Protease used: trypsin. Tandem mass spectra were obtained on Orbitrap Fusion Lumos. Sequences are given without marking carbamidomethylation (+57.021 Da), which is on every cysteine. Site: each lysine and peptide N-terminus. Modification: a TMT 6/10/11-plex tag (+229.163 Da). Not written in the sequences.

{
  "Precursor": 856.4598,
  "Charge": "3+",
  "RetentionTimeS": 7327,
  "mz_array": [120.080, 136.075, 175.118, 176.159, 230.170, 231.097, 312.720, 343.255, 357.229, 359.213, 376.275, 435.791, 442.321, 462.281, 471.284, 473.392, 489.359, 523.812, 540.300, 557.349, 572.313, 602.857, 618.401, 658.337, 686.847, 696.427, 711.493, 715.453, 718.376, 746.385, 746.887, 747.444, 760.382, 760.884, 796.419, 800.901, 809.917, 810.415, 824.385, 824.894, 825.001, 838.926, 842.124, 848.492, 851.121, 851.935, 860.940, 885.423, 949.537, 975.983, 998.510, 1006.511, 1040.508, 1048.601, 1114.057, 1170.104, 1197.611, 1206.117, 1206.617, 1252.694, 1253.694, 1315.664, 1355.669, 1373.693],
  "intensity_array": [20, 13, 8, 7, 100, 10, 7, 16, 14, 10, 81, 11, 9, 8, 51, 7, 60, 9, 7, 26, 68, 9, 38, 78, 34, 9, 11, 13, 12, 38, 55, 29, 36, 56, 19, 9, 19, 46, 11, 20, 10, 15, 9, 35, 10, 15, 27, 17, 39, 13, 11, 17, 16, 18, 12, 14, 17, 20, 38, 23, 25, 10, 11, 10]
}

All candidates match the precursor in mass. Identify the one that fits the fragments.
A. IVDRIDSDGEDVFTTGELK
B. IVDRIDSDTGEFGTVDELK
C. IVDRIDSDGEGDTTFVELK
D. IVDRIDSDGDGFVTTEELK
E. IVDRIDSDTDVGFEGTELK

Answer D: IVDRIDSDGDGFVTTEELK.

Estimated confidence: near certain
Peak annotations: {"y1+": 376.28, "y2+": 489.36, "y3+": 618.40, "y4+": 747.44, "y5+": 848.49, "y6+": 949.54, "y7+": 1048.60, "y9+": 1252.69, "b1+": 343.26, "b2+": 442.32, "b3+": 557.35, "b4++": 357.23, "b6++": 471.28, "b8++": 572.31, "b10+": 1315.66, "b10++": 658.34, "b11++": 686.85, "b12++": 760.38, "b13++": 809.92, "b4-NH3+": 696.43, "b6-H2O++": 462.28, "b11-NH3+": 1355.67, "b14-NH3++": 851.94, "TE internal": 231.10, "imm F": 120.08, "tag ion": 230.17, "b12++ 13C": 760.88, "y9+ 13C": 1253.69}